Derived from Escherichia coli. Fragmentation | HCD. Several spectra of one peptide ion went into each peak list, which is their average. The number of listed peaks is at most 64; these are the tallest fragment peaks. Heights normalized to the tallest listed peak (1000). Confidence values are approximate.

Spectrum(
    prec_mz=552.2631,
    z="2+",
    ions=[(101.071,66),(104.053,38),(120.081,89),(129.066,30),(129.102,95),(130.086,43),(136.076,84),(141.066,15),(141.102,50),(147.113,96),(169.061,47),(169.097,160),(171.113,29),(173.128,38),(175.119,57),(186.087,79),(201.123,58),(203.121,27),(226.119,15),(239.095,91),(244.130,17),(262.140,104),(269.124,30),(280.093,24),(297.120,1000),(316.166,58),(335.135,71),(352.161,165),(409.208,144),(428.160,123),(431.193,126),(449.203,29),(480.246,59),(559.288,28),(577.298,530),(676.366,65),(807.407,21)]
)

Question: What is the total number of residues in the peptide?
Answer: The peptide has 10 residues.

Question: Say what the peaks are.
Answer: 147.113 = y1+, 262.140 = y2+, 409.208 = y3+, 480.246 = y4+, 577.298 = y5+, 676.366 = y6+, 807.407 = y7+, 169.061 = b2+, 297.120 = b3+, 428.160 = b4+, 129.102 = y1-H2O+, 130.086 = y1-NH3+, 244.130 = y2-H2O+, 559.288 = y5-H2O+, 280.093 = b3-NH3+, 141.066 = a2+, 269.124 = a3+, 141.102 = int PA-CO, 169.097 = int PA, 186.087 = int GQ, 316.166 = int PAF, 431.193 = int PAFD, 101.071 = imm(Q), 104.053 = imm(M), 120.081 = imm(F)

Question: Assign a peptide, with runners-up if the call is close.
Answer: {"Q(pyro)GQMVPAFDK": 0.99}

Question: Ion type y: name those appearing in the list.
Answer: y1, y2, y3, y4, y5, y6 and y7.

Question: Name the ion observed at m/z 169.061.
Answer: m/z 169.061: b2+, the first 2 residues (QG), charge 1+.

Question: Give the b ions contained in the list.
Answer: b2, b3 and b4.

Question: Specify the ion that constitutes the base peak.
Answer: It is b3+ at m/z 297.120: the first 3 residues (QGQ), charge 1+.